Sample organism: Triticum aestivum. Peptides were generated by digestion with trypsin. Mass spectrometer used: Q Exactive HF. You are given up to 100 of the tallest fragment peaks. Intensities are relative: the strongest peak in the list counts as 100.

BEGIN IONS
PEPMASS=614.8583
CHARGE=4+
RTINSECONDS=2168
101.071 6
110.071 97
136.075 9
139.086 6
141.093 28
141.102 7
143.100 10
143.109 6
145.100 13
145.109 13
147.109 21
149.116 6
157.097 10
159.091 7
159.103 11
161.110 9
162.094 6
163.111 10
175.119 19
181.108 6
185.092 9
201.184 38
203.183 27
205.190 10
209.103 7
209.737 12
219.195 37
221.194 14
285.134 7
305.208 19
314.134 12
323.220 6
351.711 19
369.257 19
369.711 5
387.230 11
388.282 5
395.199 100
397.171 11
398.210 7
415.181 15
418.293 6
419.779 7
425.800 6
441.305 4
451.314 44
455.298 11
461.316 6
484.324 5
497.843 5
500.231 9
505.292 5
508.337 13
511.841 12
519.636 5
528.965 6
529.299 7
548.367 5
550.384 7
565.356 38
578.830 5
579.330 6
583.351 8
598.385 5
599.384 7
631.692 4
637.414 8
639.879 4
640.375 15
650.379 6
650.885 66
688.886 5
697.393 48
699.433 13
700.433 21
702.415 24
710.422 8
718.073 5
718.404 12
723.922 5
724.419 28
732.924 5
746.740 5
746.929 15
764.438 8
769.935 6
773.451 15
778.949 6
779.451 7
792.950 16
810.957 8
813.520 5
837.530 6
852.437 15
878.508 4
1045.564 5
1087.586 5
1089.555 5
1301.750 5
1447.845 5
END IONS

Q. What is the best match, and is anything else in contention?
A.
- [+304.2054]-K[+304.2054]TALYDFHVAHGGK[+304.2054] (0.99)

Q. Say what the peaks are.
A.
110.071,Imm-H
136.075,Imm-Y
305.208,cleaved tag
351.711,y4^2+
369.257,b1^2+
387.230,y5^2+
419.779,b2^2+
451.314,y1
455.298,b3^2+
505.292,y7^2+
508.337,y2
511.841,b4^2+
528.965,b8^3+
529.299,b8^3+ isotope
565.356,y3
578.830,y8^2+
579.330,y8^2+ isotope
650.885,b6^2+
702.415,y4
724.419,b7^2+
773.451,y5
792.950,b8^2+

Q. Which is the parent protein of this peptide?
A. Aminomethyltransferase (CFC21_025505, A0A9R1JBC1), residues 45 to 58 (other genes whose proteins hold it: 3).

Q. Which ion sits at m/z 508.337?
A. At m/z 508.337 the ion is y2, which denotes the last 2 residues (GK), charge 1+.

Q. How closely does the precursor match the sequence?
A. Theoretical m/z = 614.8599, thus error = -2.6 ppm.